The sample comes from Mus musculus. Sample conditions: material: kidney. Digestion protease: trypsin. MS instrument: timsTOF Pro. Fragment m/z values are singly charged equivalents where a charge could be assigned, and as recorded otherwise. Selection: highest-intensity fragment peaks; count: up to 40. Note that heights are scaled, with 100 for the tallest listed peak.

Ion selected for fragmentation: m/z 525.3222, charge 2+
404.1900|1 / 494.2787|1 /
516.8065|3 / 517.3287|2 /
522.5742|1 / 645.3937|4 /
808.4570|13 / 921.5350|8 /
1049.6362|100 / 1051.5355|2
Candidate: KLYQVK(+86.04)GK (fair) or KLYQVKGK(+86.04) (speculative)
Protein match: Macrophage-capping protein (Capg, P24452)
Protein's organism: Mus musculus
Ions assigned for the leading candidate: 516.8065 -> parent-NH3++ | 517.3287 -> y4 | 645.3937 -> y5 | 808.4570 -> y6 | 921.5350 -> y7 | 1049.6362 -> parent